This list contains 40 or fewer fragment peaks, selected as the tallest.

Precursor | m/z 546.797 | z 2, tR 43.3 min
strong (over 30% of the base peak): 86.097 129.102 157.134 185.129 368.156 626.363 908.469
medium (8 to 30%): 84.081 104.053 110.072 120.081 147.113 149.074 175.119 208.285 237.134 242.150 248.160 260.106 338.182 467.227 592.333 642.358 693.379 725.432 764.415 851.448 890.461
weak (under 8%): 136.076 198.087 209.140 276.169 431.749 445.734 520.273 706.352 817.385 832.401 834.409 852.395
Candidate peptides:
  ALGSATSGSITK [confident]
Modifications: none
Bonds covered: 7 of 11
Organism: Mus musculus
Neutral mass: 1091.579 Da
Peptide ends: one end was not made by the enzyme
Order not fixed by the main ion series: A1-L2, S7-I10
What each peak is:
y1 +K 147.11
y2 +T 248.16
y6 592.33
y7 +T 693.38
y8 +A 764.42
y9 +S 851.45
y10 +G 908.47
b2 +AL 185.13
b3 +G 242.15
y1-H2O 129.10
y10-H2O 890.46
y10-H2O(2+) 445.73
a2 157.13
immonium K-NH3 84.08
immonium L/I 86.10

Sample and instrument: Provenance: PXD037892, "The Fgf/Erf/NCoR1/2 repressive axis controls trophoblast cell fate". Origin (species): Mus musculus. Sample conditions: strain: TSGFP trophoblast stem cell line; material: trophoblast stem cells; genotype: Tbl1x-3xFlag overexpression; treatment: PD0325901; dose: 3 µM; extract: anti-FLAG co-immunoprecipitation of nuclear extract, on-bead digest; method: Q Exactive HF. enzyme=trypsin. Frag. method: HCD.